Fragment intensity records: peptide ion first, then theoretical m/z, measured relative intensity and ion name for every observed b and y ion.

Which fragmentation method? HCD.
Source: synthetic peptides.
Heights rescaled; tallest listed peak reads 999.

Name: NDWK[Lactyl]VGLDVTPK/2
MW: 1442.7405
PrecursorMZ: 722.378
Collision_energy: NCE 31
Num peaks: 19
147.113 533 y1
230.077 483 b2
244.166 999 y2
345.213 428 y3
416.156 735 b3
443.227 14 b7^2
559.309 131 y5
607.843 74 y10^2
616.273 158 b4
649.325 68 b11^2
672.393 225 y6
715.341 80 b5
729.414 987 y7
828.483 777 y8
885.446 103 b7
1000.473 59 b8
1028.599 512 y9
1200.589 25 b10
1214.678 118 y10

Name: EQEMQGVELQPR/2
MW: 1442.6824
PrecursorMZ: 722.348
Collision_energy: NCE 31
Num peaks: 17
175.119 999 y1
258.108 299 b2
272.172 514 y2
387.151 189 b3
400.230 86 y3
513.314 102 y4
518.192 5 b4
593.798 21 y10^2
642.357 185 y5
646.250 22 b5
657.827 19 y11^2
741.425 145 y6
798.447 619 y7
926.505 255 y8
1044.467 11 b9
1057.546 229 y9
1186.589 188 y10

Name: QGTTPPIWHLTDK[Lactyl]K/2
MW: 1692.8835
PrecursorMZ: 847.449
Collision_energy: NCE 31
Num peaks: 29
147.113 531 y1
186.087 293 b2
287.135 311 b3
347.229 678 y2
388.183 50 b4
462.256 293 y3
500.267 97 y7^2
563.304 205 y4
566.301 64 b10^2
582.288 24 b6
605.335 330 y9^2
653.861 593 y10^2
674.338 9 b12^2
676.388 127 y5
695.372 67 b7
704.385 75 y11^2
754.909 37 y12^2
813.446 418 y6
881.452 11 b8
999.526 275 y7
1112.610 91 y8
1131.595 13 b10
1209.663 139 y9
1306.715 999 y10
1347.669 16 b12
1407.763 96 y11
1508.811 26 y12
1547.785 10 b13
1565.832 22 y13

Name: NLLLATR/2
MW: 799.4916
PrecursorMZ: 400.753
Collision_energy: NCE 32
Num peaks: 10
175.119 346 y1
228.134 317 b2
230.648 12 y4^2
276.167 51 y2
341.218 153 b3
347.204 249 y3
454.302 1 b4
460.288 622 y4
573.372 999 y5
686.456 20 y6

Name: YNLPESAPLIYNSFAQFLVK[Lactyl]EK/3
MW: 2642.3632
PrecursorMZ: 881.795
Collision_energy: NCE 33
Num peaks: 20
147.113 122 y1
276.155 115 y2
278.114 999 b2
391.198 181 b3
476.271 543 y3
575.340 330 y4
617.293 32 b5
688.424 243 y5
704.325 29 b6
775.362 230 b7
835.492 275 y6
935.011 37 y15^2
963.551 195 y7
985.499 162 b9
1034.588 380 y8
1098.583 138 b10
1181.656 159 y9
1268.688 179 y10
1382.731 149 y11
1545.795 133 y12

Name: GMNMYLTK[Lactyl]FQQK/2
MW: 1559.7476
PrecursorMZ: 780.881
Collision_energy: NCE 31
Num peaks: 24
147.113 316 y1
189.069 467 b2
275.171 280 y2
303.112 999 b3
403.230 159 y3
434.153 125 b4
482.777 24 y7^2
506.236 107 b8^2
550.298 571 y4
597.216 114 b5
629.829 8 y9^2
686.850 46 y10^2
707.828 7 b11^2
710.300 72 b6
750.414 419 y5
811.348 15 b7
851.462 843 y6
964.546 732 y7
1011.464 74 b8
1127.609 641 y8
1158.532 36 b9
1258.650 131 y9
1372.693 30 y10
1414.649 15 b11

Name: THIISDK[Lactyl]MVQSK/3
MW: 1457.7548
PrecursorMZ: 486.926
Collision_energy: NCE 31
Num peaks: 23
147.113 762 y1
231.140 118 y4^2
234.145 500 y2
239.114 568 b2
296.660 39 y5^2
352.198 699 b3
362.203 520 y3
396.718 9 y6^2
434.232 44 b7^2
454.231 26 y7^2
461.272 999 y4
465.282 462 b4
549.287 14 b9^2
552.314 64 b5
554.289 70 y9^2
592.312 868 y5
667.341 376 b6
792.428 22 y6
867.457 215 b7
907.455 91 y7
994.487 34 y8
998.498 29 b8
1097.566 17 b9

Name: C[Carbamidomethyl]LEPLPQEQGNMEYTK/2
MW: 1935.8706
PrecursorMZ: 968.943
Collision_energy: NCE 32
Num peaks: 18
147.113 197 y1
248.160 72 y2
274.122 854 b2
403.165 831 b3
411.224 147 y3
500.217 190 b4
540.266 225 y4
662.796 999 y11^2
671.307 329 y5
767.864 67 y13^2
842.371 125 y7
967.455 29 b8
970.430 44 y8
1099.472 109 y9
1227.531 101 y10
1324.584 918 y11
1534.721 337 y13
1663.763 34 y14

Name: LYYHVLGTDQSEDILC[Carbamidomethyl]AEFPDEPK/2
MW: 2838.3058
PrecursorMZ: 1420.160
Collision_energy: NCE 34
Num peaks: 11
147.113 220 y1
244.166 678 y2
277.155 98 b2
577.277 698 b4
585.288 999 y5
676.345 730 b5
732.356 456 y6
789.429 337 b6
1062.526 105 b9
1092.467 231 y9
1205.551 128 y10

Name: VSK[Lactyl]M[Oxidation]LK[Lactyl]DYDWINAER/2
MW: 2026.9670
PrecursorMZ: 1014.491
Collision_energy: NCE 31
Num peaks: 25
175.119 703 y1
304.162 237 y2
375.199 449 y3
387.224 129 b3
452.220 63 y7^2
489.242 999 y4
533.751 24 y8^2
534.259 216 b4
602.326 354 y5
647.343 27 b5
691.323 148 y10^2
770.374 34 b11^2
788.405 404 y6
821.383 32 y12^2
827.395 103 b12^2
903.432 272 y7
921.441 131 y13^2
964.957 58 y14^2
1066.495 204 y8
1125.550 19 b8
1181.522 736 y9
1240.577 63 b9
1381.638 310 y10
1494.722 105 y11
1641.758 13 y12